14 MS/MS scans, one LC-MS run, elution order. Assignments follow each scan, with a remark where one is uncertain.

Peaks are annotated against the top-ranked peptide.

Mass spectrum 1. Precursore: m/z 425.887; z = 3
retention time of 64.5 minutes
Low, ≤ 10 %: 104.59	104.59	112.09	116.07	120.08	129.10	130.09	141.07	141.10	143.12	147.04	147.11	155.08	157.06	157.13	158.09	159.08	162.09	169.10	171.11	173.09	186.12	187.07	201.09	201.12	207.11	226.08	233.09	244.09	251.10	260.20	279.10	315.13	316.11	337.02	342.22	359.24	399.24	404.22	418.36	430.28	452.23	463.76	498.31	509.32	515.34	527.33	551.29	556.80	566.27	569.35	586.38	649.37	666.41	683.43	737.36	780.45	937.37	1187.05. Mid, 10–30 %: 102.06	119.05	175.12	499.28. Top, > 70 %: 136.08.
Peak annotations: immonium Y at 136.08; y1 at 175.12; immonium E at 102.06; y9^2 at 499.28; a2 at 251.10; int DA-28 at 159.08; y6-17 at 666.41; int DA at 187.07; y10^2 at 556.80; int AE-28 at 173.09; b2 at 279.10; immonium R-17 at 112.09; y7^2 at 399.24; int AE at 201.09; y6^2 at 342.22; y5-17 at 569.35; y4-17 at 498.31; y6 at 683.43; int DAE at 316.11; int PA-28 at 141.10; int PA at 169.10; y7-17 at 780.45; y1-17 at 158.09; int AEN at 315.13; y8^2 at 463.76; int PAALR at 509.32; int EN at 244.09; int EN-18 at 226.08; y4 at 515.34; y5 at 586.38
Possible peptides: {"YDAENPAALRR": "high"}
Mods: none
Calculated monoisotopic mass: 1274.6367 Da
Cleavages seen: 8 of 10
Protein's organism: Bordetella bronchiseptica
Measured neutral mass: 1274.639 Da

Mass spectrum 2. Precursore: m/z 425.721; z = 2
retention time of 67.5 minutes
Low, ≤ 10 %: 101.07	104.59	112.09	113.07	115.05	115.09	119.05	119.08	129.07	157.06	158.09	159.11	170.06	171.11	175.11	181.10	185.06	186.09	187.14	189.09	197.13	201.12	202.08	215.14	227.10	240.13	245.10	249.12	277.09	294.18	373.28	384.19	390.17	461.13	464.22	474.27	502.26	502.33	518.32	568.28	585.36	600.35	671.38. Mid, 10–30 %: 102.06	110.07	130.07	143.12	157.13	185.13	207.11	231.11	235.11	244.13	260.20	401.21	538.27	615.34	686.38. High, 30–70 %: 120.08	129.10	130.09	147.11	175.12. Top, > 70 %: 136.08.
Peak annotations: y1-18 at 129.10; y1-17 at 130.09; y1 at 147.11; y2 at 260.20; immonium E at 102.06; b2-17 at 185.06; b2 at 202.08; y3 at 373.28; b4-17 at 461.13; y4 at 502.33; y5-64 at 585.36
Possible peptides: {"SNM[Oxidation]ELLK": "fairly high"}
Mods: oxidation on M3
Calculated monoisotopic mass: 849.4266 Da
Cleavages seen: 5 of 6
Protein's organism: Bordetella bronchiseptica
Measured neutral mass: 849.427 Da

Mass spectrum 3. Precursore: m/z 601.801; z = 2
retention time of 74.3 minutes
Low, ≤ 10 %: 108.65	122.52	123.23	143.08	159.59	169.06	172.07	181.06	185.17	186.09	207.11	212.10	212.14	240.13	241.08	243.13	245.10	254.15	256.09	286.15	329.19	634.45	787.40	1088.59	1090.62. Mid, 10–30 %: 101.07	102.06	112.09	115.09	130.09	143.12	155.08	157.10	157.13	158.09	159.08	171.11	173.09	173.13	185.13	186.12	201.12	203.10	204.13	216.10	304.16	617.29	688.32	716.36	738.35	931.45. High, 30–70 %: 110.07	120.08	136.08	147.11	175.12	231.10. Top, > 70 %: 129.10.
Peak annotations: y1 at 175.12; y5 at 617.29; immonium E at 102.06; immonium Q at 101.07; y6 at 716.36; y1-17 at 158.09; y2 at 304.16; y8 at 931.45; b2 at 159.08; immonium R-17 at 112.09; y2-18 at 286.15; b3-18 at 254.15
Possible peptides: {"ASLSQVPTDER": "fairly high"}
Mods: none
Calculated monoisotopic mass: 1201.5939 Da
Cleavages seen: 6 of 10
Protein's organism: Bordetella bronchiseptica
Measured neutral mass: 1201.587 Da

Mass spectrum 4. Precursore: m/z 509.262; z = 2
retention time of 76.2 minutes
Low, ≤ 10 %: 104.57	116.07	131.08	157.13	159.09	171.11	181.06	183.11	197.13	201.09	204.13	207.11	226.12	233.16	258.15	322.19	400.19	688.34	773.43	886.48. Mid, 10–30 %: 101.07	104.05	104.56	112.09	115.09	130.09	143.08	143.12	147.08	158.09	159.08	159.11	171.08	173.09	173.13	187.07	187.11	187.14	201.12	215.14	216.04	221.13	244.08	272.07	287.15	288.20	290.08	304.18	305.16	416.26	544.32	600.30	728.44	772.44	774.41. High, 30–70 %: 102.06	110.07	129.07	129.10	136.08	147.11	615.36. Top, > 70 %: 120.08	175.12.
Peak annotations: y1 at 175.12; a1 at 102.06; y6 at 615.36; immonium Q at 101.07; y1-17 at 158.09; b2-18 at 272.07; y4 at 416.26; y7 at 728.44; immonium R-17 at 112.09; b2 at 290.08; y5 at 544.32
Possible peptides: {"EC[Carbamidomethyl]IAQGLAR": "fairly high"}
Mods: carbamidomethylation on C2
Calculated monoisotopic mass: 1016.5073 Da
Cleavages seen: 5 of 8
Protein's organism: Bordetella bronchiseptica
Measured neutral mass: 1016.509 Da

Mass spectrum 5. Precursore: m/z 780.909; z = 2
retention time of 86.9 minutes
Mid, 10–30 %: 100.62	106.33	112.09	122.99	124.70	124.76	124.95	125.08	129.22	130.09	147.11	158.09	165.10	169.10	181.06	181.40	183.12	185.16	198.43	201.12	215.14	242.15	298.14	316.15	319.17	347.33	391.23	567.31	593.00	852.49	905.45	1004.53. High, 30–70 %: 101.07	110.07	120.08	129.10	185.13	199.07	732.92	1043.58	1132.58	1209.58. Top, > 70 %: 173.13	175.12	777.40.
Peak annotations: y7 at 777.40; y1 at 175.12; immonium H at 110.07; y10 at 1132.58; immonium Q at 101.07; b2-18 at 199.07; y9 at 1004.53; b3-18 at 298.14; immonium R-17 at 112.09; y8 at 905.45; y1-17 at 158.09; b3 at 316.15
Possible peptides: {"ESVLQVQPAHAPER": "fairly high"}
Mods: none
Calculated monoisotopic mass: 1559.8056 Da
Cleavages seen: 6 of 13
Protein's organism: Bordetella bronchiseptica
Measured neutral mass: 1559.803 Da

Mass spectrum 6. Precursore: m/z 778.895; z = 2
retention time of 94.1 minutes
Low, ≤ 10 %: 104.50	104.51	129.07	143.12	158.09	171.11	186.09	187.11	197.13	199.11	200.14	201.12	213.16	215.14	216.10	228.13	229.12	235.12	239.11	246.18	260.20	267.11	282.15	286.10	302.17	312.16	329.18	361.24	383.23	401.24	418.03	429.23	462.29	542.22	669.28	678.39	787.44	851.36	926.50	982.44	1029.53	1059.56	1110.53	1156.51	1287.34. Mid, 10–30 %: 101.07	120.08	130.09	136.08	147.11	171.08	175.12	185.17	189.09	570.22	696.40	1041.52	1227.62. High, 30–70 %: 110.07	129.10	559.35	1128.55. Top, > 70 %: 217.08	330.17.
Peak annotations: b2 at 217.08; b3 at 330.17; y5 at 559.35; immonium H at 110.07; y10 at 1128.55; y1-18 at 129.10; int LV-28 at 185.17; y1 at 147.11; a2 at 189.09; y11 at 1227.62; y1-17 at 130.09; y6 at 696.40; y9 at 1041.52; y4 at 462.29; y3 at 361.24; y8 at 926.50; a3 at 302.17; y10-18 at 1110.53; int TL-18 at 197.13; y2 at 260.20; int DL at 229.12; int HP at 235.12; int DL-28 at 201.12; b4 at 429.23; y6-18 at 678.39; int VS at 187.11; int EH at 267.11; int PT-28 at 171.11; int PT at 199.11; int LV at 213.16; b3-18 at 312.16; a4 at 401.24; int EH-28 at 239.11; int TL at 215.14
Possible peptides: {"TDLVSDTEHPTTLK": "high"}
Mods: none
Calculated monoisotopic mass: 1555.7730 Da
Cleavages seen: 11 of 13
Protein's organism: Bordetella bronchiseptica
Measured neutral mass: 1555.775 Da

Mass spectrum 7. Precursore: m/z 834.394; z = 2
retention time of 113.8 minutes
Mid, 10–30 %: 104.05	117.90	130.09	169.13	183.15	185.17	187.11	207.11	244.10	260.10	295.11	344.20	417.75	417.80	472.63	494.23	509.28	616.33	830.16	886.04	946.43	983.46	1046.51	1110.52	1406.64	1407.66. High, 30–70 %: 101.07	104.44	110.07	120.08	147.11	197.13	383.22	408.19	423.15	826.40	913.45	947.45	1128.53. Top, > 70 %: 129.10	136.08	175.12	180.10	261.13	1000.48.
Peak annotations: none
Possible peptides: no reliable match
Measured neutral mass: 1666.773 Da
A peptide near this m/z would explain some peaks: LM[Oxidation]FMQSSGGLTDAHR, 2+, precursor 833.89. Ions: y1 at 175.12; b2 at 261.13; y3 at 383.22; b3 at 408.19; y9 at 913.45; y10 at 1000.48; y11 at 1128.53

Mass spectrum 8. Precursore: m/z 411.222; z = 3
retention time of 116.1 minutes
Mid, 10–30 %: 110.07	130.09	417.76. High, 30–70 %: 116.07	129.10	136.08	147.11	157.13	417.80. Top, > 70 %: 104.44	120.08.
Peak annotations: y1-18 at 129.10; y1 at 147.11; y1-17 at 130.09
Possible peptides: {"KEDAELAAKEK": "low"}
Measured neutral mass: 1230.644 Da

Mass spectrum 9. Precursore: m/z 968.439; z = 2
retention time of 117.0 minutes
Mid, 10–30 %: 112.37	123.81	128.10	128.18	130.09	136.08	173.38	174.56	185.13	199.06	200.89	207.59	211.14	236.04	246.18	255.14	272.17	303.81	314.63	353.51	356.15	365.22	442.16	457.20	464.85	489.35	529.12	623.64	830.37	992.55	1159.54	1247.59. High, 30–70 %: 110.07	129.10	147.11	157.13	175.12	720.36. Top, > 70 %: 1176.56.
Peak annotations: b9 at 1176.56; y1 at 175.12; b10 at 1247.59; b9-17 at 1159.54; immonium Y at 136.08; y2 at 272.17; y2-17 at 255.14
Possible peptides: {"M[Oxidation]LDYRQQPQAAC[Carbamidomethyl]DAPR": "very low"}
Measured neutral mass: 1934.863 Da

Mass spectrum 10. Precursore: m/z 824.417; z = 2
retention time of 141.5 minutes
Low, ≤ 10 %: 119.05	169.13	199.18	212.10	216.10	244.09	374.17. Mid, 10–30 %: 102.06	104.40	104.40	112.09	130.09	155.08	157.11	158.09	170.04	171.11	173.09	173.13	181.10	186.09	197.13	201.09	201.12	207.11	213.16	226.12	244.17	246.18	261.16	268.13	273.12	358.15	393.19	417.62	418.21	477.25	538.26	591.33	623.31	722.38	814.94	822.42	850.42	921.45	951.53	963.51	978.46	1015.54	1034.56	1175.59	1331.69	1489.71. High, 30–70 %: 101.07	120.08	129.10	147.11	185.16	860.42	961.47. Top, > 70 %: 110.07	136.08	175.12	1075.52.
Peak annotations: y1 at 175.12; y8 at 860.42; y9 at 961.47; immonium Q at 101.07; y11 at 1175.59; immonium E at 102.06; y1-17 at 158.09; immonium R-17 at 112.09; y1-18 at 157.11; y13 at 1331.69; b4 at 374.17
Possible peptides: {"TSQGVTLTPSGEAMLR": "medium"}
Measured neutral mass: 1646.819 Da
Probable co-eluting peptide: LVSGEHVGALAM[Oxidation]SEPGAGSDVVSMR, 3+, precursor 824.73. Ions: b2 at 213.16; y3 at 393.19; y5 at 591.33; b6 at 623.31; b7 at 722.38; y10 at 978.46; b11 at 1034.56; y11 at 1075.52

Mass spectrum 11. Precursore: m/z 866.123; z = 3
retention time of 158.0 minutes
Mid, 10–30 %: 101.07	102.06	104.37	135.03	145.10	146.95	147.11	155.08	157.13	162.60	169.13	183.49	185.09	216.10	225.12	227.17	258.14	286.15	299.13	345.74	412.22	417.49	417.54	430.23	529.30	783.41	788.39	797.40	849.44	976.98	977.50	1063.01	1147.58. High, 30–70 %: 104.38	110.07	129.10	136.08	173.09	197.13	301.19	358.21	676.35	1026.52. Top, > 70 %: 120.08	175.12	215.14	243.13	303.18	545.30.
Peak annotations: y1 at 175.12; y2 at 303.18; immonium F at 120.08; a2 at 215.14; b2 at 243.13; y4 at 545.30; b18^2 at 1026.52; a1 at 102.06; int PG at 155.08; y2-17 at 286.15; y6 at 788.39; y13^2 at 783.41; b20^2 at 1147.58; immonium Q at 101.07; b2-18 at 225.12; int LI at 227.17
Possible peptides: {"ELIVDGTFRPGQPLREQDLEQR": "fairly high"}
Mods: none
Calculated monoisotopic mass: 2595.3405 Da
Cleavages seen: 6 of 21
Protein's organism: Bordetella bronchiseptica
Measured neutral mass: 2595.347 Da

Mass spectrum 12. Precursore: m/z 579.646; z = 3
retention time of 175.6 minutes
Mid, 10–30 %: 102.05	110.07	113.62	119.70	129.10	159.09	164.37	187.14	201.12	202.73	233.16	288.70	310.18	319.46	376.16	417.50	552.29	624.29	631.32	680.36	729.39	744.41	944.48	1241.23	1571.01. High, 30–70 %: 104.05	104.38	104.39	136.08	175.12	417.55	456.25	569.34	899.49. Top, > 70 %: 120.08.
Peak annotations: b5 at 569.34; immonium Y at 136.08; b4 at 456.25; y1-18 at 129.10; b8 at 944.48; y6 at 680.36; y2 at 310.18
Possible peptides: {"LRADLPYDIDGVVYK": "fairly high"}
Mods: none
Calculated monoisotopic mass: 1735.9145 Da
Cleavages seen: 5 of 14
Protein's organism: Bordetella bronchiseptica
Measured neutral mass: 1735.916 Da

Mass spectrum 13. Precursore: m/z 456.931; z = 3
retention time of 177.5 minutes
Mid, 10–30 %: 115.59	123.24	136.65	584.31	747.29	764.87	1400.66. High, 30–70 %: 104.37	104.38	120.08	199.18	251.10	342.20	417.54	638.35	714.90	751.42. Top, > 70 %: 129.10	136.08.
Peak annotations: immonium Y at 136.08; y1-18 at 129.10; immonium F at 120.08; a2 at 199.18; y5 at 638.35; y6 at 751.42; b3 at 342.20
Possible peptides: {"IIDYIISEFKK": "fairly high"}
Mods: none
Calculated monoisotopic mass: 1367.7701 Da
Cleavages seen: 3 of 10
Protein's organism: Bordetella bronchiseptica
Measured neutral mass: 1367.771 Da

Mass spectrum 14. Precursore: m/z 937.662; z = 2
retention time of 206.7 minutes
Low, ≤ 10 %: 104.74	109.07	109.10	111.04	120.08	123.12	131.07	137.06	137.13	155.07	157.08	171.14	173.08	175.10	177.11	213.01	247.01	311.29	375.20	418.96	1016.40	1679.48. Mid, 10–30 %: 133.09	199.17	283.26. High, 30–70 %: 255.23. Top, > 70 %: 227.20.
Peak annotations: none
Possible peptides: unidentified
Measured neutral mass: 1873.309 Da

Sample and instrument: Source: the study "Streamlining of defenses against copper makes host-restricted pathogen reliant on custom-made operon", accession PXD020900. Taxon: Bordetella bronchiseptica. Recorded for this sample: material: cells; medium: Stainer-Scholte medium. Peptides were produced with trypsin as the protease. The measurements were made on Q Exactive.